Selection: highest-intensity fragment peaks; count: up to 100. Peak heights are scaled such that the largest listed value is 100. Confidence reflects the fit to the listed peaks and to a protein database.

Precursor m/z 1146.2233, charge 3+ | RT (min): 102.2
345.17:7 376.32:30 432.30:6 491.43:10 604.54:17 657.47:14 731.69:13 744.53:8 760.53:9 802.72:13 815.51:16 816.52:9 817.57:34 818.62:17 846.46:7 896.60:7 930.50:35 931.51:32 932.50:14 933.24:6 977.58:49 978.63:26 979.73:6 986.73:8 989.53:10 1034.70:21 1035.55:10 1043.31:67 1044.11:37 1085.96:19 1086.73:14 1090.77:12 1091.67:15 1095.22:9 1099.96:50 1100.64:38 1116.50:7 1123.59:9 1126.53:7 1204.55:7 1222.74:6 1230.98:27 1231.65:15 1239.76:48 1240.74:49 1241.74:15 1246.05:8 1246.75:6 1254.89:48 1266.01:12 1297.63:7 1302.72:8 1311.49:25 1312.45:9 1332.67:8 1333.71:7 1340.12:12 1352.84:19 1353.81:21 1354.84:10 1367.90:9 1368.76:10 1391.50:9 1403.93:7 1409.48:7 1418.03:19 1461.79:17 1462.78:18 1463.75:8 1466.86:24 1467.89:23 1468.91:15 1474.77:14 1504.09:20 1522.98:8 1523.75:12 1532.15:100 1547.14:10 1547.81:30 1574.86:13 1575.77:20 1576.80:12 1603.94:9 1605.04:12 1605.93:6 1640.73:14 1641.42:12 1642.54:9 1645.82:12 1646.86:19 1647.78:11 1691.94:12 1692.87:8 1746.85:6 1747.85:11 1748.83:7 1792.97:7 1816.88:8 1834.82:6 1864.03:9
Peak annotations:
345.17 → b1
376.32 → y1
432.30 → b2
491.43 → y2
604.54 → y3
657.47 → b4
744.53 → b5
760.53 → y5
802.72 → y12²⁺
815.51 → b6
816.52 → b6 iso1
817.57 → y6
818.62 → y6 iso1
896.60 → y14²⁺
930.50 → b7
977.58 → y7
978.63 → y7 iso1
1043.31 → b17²⁺
1099.96 → b18²⁺
1123.59 → y8-NH3
1204.55 → b9
1222.74 → y9-NH3
1230.98 → b20²⁺
1239.76 → y9
1302.72 → y21-H2O²⁺
1332.67 → b10
1333.71 → b10 iso1
1352.84 → y10
1367.90 → b23²⁺
1461.79 → b11
1462.78 → b11 iso1
1466.86 → y11
1467.89 → y11 iso1
1547.14 → y26²⁺
1574.86 → b12
1603.94 → y12
1645.82 → b13
1746.85 → b14
1816.88 → b15-NH3
Likeliest peptide: (+229.16)-DSPQSADC(+57.02)NQEIATSHNIVYC(+57.02)GGVLDK(+229.16), probability 99%
Elemental formula: C138[13C]8H232N38[15N]2O51S2; Calculated mass: 3435.6441 Da; Mass error: +1.2 ppm; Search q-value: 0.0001; Protein match: Outer kinetochore KNL1 complex subunit KNL1 (KNL1, Q8NG31); Location: 681-707; Taxon: Homo sapiens; Order not shown by the fragments: P3-Q4, C8-N9, V19-Y20

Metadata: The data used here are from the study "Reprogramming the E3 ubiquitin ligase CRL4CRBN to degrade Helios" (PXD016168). The sample was prepared from Homo sapiens. The sample: run type: fraction series; strain: Jurkat; material: cells; health: T-cell acute lymphoblastic leukemia cell line; time: 4 hours; tmt channels: vehicle (DMSO) x3, ALV1 1 µM, ALV2 1 µM; fraction: 17. Digest: trypsin. Fragmentation: CID; instrument: Orbitrap Fusion Lumos. The fragment scans are low resolution (about ±0.5 m/z).